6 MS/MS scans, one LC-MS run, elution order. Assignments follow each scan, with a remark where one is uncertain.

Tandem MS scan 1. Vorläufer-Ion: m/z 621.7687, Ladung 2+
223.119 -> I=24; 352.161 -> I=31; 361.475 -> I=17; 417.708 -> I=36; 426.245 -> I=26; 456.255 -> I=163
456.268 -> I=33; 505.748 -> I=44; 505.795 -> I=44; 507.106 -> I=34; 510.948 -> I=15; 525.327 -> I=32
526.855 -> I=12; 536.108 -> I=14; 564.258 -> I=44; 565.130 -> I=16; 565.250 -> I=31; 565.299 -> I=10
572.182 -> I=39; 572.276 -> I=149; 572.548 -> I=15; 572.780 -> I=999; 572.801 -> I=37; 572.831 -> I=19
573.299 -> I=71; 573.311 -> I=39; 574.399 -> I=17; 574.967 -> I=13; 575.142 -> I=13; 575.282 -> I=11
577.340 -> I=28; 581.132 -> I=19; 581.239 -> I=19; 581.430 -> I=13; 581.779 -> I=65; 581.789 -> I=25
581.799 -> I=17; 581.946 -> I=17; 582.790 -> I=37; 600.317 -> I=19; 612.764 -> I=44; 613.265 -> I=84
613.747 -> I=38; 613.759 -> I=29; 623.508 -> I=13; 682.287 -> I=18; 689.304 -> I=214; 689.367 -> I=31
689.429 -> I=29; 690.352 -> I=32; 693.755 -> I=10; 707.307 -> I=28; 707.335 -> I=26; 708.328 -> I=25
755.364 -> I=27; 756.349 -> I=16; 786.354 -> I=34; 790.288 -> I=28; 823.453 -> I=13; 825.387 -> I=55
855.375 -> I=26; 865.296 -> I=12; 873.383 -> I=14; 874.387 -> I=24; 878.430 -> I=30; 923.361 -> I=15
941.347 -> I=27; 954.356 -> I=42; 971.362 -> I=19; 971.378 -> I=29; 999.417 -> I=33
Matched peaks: 456.255 = y4; 923.361 = y8; 971.362 = b8; 825.387 = y8-H3PO4; 689.304 = b6-H3PO4; 786.354 = b7-H3PO4; 873.383 = b8-H3PO4; 572.780 = precursor-H3PO4^2; 612.764 = precursor-H2O^2; 613.265 = precursor-NH3^2
Call: YRNEGS(ph)PSPR
Estimated probability: 85%
Modified residues: phosphorylation on S6
Error: +3.1 ppm
Explained intensity: 49%
Species: Homo sapiens

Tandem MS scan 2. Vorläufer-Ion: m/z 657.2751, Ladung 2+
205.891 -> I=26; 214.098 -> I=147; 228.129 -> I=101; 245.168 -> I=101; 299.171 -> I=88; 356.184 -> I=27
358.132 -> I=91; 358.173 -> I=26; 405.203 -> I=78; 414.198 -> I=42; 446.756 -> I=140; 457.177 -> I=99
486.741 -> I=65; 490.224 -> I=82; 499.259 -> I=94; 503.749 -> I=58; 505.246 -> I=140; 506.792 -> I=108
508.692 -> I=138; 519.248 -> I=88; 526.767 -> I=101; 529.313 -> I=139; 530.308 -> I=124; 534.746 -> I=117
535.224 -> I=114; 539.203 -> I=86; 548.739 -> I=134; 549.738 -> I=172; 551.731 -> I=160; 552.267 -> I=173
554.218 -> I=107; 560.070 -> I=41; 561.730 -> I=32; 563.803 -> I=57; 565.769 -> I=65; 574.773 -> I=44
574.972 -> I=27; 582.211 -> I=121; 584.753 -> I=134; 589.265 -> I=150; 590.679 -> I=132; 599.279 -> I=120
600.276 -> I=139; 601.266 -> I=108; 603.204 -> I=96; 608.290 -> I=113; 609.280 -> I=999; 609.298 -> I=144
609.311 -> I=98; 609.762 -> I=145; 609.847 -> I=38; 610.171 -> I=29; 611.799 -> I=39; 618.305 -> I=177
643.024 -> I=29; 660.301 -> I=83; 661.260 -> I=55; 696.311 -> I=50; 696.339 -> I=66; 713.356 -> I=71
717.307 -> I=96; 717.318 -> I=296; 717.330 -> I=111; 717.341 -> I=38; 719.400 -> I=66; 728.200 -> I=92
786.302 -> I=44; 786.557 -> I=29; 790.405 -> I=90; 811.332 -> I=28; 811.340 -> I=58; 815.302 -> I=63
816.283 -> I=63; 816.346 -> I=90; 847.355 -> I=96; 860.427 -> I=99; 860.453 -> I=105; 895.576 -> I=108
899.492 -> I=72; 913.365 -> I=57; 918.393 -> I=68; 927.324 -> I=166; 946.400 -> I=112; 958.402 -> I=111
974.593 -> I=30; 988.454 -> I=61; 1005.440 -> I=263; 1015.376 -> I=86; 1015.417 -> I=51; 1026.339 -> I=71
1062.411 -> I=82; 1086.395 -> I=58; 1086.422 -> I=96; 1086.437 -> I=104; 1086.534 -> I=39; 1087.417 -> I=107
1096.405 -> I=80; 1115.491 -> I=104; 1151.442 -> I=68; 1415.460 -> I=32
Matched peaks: 405.203 = y3 +TER; 815.302 = y7; 1015.376 = y9 +AE; 1086.422 = y10 +A; 299.171 = b4; 499.259 = b6 +AE; 589.265 = y5-H3PO4; 660.301 = y6-H3PO4; 717.318 = y7-H3PO4; 927.324 = y8-NH3; 988.454 = y10-H3PO4; 609.298 = b8-H2O; 696.339 = b9-H3PO4; 608.290 = precursor-H3PO4^2; 1087.417 = y10 iso1
Call: GAVAAEGAS(ph)DTER
Estimated probability: 65%
Close rivals: GAVAAEGASDT(ph)ER (35%)
Same sequence; the site is what is uncertain.
Species: Homo sapiens

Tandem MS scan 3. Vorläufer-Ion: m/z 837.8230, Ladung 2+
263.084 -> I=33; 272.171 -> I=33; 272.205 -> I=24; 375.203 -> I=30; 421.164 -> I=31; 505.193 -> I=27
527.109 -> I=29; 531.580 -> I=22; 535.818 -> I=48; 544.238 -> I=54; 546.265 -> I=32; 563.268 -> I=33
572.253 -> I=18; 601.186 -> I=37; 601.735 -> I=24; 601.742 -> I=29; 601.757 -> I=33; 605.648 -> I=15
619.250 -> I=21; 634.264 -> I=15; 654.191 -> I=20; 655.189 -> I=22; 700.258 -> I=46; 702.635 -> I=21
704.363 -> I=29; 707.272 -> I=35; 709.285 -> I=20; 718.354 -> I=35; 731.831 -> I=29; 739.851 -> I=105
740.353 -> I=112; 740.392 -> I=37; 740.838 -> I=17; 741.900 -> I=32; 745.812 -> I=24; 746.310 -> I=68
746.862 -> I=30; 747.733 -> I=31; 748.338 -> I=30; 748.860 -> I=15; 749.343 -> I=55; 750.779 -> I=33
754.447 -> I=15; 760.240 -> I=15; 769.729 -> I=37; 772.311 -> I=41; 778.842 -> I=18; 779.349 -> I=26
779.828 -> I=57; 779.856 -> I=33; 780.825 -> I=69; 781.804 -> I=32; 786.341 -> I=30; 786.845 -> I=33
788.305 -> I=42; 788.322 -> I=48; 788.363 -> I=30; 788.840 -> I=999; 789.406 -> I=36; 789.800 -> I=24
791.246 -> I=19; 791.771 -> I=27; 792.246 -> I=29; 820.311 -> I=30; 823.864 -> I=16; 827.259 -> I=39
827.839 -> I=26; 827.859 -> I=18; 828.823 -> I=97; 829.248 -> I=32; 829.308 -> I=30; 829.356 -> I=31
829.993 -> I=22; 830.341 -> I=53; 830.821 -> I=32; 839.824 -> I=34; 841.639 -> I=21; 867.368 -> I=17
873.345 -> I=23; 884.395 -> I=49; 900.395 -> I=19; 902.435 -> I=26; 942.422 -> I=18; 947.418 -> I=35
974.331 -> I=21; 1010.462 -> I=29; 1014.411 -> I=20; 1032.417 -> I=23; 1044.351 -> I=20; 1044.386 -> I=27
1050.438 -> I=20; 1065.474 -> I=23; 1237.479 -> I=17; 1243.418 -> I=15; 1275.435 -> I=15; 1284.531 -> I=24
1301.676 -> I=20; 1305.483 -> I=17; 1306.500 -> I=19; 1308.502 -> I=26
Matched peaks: 272.171 = y2 +PR; 791.246 = y6; 1243.418 = y10; 707.272 = y12^2 +IG; 375.203 = b3 +NFI; 546.265 = b5 +GN; 884.395 = b8 +SNH; 750.779 = b13^2; 421.164 = y3-H2O; 830.341 = y7-H3PO4; 601.735 = y11-H3PO4^2; 867.368 = b8-NH3; 1010.462 = b10-H3PO4; 1305.483 = b12-H3PO4; 788.840 = precursor-H3PO4^2; 828.823 = precursor-H2O^2; 829.308 = precursor-NH3^2
Call: NFIGNSNHGS(ph)QS(ph)PR
Estimated probability: 99%
Modified residues: phosphorylation on S10 and phosphorylation on S12
Error: -2.0 ppm
Explained intensity: 38%
Species: Homo sapiens

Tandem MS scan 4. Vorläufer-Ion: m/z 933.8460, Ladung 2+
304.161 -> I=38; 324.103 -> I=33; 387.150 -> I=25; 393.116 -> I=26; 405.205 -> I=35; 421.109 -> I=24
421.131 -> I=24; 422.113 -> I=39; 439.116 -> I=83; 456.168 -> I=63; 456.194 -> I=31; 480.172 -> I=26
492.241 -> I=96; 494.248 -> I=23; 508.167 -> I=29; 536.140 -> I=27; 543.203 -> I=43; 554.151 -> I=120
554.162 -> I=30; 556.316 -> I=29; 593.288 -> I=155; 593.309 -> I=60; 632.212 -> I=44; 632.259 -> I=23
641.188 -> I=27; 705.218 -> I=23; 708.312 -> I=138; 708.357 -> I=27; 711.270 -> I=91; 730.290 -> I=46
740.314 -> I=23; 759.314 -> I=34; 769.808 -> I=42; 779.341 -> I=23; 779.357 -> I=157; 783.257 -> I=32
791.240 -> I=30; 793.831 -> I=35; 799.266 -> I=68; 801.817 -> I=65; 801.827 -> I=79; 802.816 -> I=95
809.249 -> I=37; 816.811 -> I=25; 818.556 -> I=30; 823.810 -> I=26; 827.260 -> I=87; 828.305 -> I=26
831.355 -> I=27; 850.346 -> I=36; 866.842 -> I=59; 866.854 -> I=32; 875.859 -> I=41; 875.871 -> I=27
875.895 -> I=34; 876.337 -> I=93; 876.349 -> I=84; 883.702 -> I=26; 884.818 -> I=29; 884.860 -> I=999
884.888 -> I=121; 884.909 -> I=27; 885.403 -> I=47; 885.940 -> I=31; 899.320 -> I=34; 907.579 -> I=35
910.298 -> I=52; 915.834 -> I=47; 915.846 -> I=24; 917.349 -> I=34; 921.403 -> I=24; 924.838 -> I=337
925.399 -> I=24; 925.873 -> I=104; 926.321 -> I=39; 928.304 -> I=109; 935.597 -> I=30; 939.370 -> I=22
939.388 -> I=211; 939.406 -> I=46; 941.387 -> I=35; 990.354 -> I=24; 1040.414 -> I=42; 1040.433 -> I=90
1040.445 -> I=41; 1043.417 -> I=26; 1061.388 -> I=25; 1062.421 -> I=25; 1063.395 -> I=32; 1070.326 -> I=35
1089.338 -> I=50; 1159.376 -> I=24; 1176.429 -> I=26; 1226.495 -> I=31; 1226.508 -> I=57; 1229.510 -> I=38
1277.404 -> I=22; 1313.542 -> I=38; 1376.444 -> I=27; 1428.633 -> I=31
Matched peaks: 304.161 = y2 +ER; 405.205 = y3 +T; 492.241 = y4 +S; 593.288 = y5 +T; 708.312 = y6 +D; 779.357 = y7 +A; 939.388 = y8 +C(cam); 1040.433 = y9 +T; 1226.508 = y10 +W; 1313.542 = y11 +S; 801.817 = y14^2 +SSD; 850.346 = y15^2 +P; 439.116 = b4; 554.151 = b5 +D; 641.188 = b6 +S; 827.260 = b7 +W; 928.304 = b8 +T; 1159.376 = b10 +C(cam)A; 421.109 = b4-H2O; 456.168 = b5-H3PO4; 536.140 = b5-H2O; 543.203 = b6-H3PO4; 809.249 = b7-H2O; 910.298 = b8-H2O; 990.354 = b9-H3PO4; 1070.326 = b9-H2O; 1061.388 = b10-H3PO4; 1176.429 = b11-H3PO4; 799.266 = a7; 884.860 = precursor-H3PO4^2; 924.838 = precursor-H2O^2; 387.150 = internal PSSD
Call: S(ph)PSSDSWTC(cam)ADTSTER
Estimated probability: 95%
Modified residues: phosphorylation on S1 and carbamidomethylation on C9
Error: -0.0 ppm
Explained intensity: 56%
Species: Homo sapiens

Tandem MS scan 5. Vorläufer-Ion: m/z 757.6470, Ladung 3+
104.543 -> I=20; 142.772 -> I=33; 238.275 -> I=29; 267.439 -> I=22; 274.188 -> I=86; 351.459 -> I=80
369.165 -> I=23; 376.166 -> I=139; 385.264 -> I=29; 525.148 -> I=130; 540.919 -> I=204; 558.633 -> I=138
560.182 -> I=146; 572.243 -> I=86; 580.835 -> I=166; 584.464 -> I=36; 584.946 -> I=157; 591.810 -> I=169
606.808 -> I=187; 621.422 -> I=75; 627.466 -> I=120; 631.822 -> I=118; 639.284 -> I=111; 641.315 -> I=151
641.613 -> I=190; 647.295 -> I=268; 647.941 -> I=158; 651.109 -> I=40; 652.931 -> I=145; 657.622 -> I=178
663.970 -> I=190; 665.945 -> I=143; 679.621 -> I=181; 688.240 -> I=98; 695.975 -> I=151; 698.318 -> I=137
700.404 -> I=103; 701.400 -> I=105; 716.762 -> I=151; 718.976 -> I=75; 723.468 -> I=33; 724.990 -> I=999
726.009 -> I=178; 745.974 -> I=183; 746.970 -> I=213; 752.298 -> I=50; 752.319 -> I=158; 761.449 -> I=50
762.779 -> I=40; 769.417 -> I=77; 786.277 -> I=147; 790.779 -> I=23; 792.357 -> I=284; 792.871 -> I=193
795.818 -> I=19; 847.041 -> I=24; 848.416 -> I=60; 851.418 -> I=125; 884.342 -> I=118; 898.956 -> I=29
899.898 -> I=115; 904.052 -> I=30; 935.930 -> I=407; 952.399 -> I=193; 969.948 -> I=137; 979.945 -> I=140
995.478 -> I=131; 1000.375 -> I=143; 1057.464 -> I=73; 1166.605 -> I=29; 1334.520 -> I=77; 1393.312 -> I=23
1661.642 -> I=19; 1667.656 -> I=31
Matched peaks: 274.188 = y2 +VR; 700.404 = y6; 698.318 = y12^2; 792.357 = y14^2 +ST; 899.898 = y16^2 +SQ; 679.621 = y18^3 +S(ph)A; 560.182 = b5; 688.240 = b6 +Q; 786.277 = b14^2; 884.342 = b16^2 +PV; 769.417 = y7-H3PO4; 591.810 = y11-H3PO4^2; 969.948 = y18-H3PO4^2; 724.990 = precursor-H3PO4^3
Call: SFS(ph)ASQSTDREGAS(ph)PVTEVR
Estimated probability: 55%
Close rivals: S(ph)FSASQSTDREGAS(ph)PVTEVR (40%)
Same sequence; the site is what is uncertain.
Species: Homo sapiens

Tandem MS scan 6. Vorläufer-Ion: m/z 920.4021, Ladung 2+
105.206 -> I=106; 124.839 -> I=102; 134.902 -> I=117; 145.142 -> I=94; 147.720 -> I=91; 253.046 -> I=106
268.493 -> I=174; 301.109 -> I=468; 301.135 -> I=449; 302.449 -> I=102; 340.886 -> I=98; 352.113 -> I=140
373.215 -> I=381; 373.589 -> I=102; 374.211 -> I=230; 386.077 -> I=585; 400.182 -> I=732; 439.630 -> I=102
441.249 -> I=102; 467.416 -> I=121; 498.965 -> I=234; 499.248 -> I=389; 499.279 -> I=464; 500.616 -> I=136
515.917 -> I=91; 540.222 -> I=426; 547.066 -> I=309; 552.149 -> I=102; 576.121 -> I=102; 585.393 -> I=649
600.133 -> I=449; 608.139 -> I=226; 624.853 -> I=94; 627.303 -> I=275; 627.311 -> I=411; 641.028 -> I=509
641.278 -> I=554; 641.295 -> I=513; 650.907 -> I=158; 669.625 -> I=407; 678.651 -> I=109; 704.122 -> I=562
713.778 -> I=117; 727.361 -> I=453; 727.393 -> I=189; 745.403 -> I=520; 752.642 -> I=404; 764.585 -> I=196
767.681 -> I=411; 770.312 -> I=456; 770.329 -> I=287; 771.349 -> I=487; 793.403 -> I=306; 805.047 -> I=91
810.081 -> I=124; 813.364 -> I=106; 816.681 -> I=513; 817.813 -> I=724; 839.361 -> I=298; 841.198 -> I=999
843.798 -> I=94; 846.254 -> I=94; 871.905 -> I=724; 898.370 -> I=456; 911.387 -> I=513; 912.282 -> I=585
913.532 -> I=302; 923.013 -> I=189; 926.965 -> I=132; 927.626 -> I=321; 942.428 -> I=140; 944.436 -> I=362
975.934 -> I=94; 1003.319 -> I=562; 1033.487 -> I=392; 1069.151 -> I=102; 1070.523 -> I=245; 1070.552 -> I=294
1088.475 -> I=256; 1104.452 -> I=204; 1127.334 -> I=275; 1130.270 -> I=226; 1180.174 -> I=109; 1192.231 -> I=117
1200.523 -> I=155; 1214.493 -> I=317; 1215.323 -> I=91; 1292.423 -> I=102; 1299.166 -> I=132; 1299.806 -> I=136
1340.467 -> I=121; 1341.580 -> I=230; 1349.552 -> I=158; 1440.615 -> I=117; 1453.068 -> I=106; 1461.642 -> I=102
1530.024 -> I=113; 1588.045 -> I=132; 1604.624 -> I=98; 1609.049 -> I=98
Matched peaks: 373.215 = y3 +PTR; 540.222 = y4 +S(ph); 641.278 = y5 +T; 770.312 = y6 +E; 898.370 = y7 +Q; 1440.615 = y11; 301.109 = b3 +GQD; 400.182 = b4 +V; 499.248 = b5 +V; 627.311 = b6 +Q; 942.428 = b8 +EW; 911.387 = precursor-H2O^2
Call: GQDVVQEWQETS(ph)PTR
Estimated probability: 95%
Modified residues: phosphorylation on S12
Error: +3.3 ppm
Explained intensity: 19%
Species: Homo sapiens

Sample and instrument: organism=Homo sapiens. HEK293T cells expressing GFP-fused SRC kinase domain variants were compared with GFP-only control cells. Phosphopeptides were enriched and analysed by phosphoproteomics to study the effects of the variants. The sample: strain: HEK293T; material: cell lysate; extract: TiO2 phosphopeptide enrichment; genotype: GFP only (control). Protein cleavage by trypsin.